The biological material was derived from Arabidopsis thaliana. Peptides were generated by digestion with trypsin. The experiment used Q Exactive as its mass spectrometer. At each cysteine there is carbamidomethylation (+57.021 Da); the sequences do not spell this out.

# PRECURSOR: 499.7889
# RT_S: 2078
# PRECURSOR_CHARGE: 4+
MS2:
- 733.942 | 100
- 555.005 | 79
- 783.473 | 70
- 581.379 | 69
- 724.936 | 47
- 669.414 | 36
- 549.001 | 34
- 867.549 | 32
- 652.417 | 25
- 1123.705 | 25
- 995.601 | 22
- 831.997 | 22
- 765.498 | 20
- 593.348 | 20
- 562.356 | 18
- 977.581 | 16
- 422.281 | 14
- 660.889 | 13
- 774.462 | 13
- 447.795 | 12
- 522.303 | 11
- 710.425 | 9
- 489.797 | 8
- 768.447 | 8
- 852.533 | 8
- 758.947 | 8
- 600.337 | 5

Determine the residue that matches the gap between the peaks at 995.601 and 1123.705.
Difference 128.104, in line with lysine (K) (residue mass 128.095).

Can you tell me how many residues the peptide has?
17 residues in total.

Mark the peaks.
422.281 is y3, 489.797 is y8-NH3(2+), 555.005 is y14(3+), 562.356 is y9(2+), 593.348 is y15(3+), 669.414 is y11(2+), 724.936 is y12-H2O(2+), 733.942 is y12(2+), 774.462 is y13-H2O(2+), 783.473 is y13(2+), 831.997 is y14(2+), 867.549 is y7, 995.601 is y8, 1123.705 is y9

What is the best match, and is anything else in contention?
AFDPVETIKQGFIKFKK
Confidence: 99%

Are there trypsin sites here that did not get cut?
Uncut after K9, K14 and K16; total 3.

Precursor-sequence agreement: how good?
The deviation from the calculated m/z of 499.7871 is +3.6 ppm.

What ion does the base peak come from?
That peak, m/z 733.942, is y12(2+): the last 12 residues (ETIKQGFIKFKK), charge 2+.

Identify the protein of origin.
Beta carbonic anhydrase 1, chloroplastic (BCA1, P27140), residues 125 to 141 (other genes whose proteins hold it: 2).